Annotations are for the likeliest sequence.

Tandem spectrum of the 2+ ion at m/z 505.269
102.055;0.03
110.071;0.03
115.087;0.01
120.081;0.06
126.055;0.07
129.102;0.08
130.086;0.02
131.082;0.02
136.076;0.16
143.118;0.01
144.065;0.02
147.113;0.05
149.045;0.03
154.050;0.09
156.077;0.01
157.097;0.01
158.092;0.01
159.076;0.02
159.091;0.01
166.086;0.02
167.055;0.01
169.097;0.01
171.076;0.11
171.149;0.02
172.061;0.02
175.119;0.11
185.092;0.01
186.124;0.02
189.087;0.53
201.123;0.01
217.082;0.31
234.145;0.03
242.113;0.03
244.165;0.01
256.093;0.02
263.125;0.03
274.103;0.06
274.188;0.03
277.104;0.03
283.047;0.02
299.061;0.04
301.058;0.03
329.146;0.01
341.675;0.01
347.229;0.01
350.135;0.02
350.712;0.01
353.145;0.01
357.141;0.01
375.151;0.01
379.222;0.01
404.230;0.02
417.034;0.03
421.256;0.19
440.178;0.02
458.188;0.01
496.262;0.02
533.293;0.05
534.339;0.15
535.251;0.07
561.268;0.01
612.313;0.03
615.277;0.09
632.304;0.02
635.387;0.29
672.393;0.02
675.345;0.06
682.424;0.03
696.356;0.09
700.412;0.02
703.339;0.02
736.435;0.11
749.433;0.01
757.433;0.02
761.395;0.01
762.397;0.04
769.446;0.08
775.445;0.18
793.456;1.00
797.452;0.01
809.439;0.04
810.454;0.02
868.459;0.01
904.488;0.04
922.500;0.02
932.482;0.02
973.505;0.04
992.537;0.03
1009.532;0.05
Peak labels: 793.456 (y7+); 189.087 (a2+); 217.082 (b2+); 635.387 (y5+); 421.256 (y3+); 775.445 (y7-H2O+); 534.339 (y4+); 736.435 (y6+); 175.119 (y1+); 120.081 (imm(F)); 274.103 (b3+); 1009.532 (precursor+); 904.488 (y8-H2O+); 102.055 (imm(E)); 274.188 (y2+); 404.230 (y3-NH3+); 496.262 (precursor-H2O++); 256.093 (b3-H2O+); 159.076 (int. GT); 131.082 (int. GT-CO); 922.500 (y8+); 375.151 (b4+); 357.141 (b4-H2O+); 458.188 (b5-H2O+); 158.092 (y1-NH3+)
Suggested sequence: SEGTTIFVR
Confidence: confident, 99%
Modifications: none | Formula: C44H72N12O15 | Calculated monoisotopic mass: 1008.5240 Da | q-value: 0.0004 | Neutral mass: 1008.523 Da | Order taken from the database: none

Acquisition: This one is from Nicotiana benthamiana. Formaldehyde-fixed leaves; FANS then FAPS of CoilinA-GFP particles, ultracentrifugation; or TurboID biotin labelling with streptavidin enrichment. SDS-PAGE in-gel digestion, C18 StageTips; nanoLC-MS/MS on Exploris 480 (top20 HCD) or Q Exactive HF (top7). Sample conditions: material: leaf nuclear fractions and isolated Cajal bodies; extract: fluorescence-activated sorted nuclei and particles, crosslink reversed; method: label-free, Orbitrap Exploris 480, top20 HCD; pooled peak list. Protein cleavage by trypsin. Peaks come from MaxQuant's processed lists, in which most multiply charged fragments are given as 1+.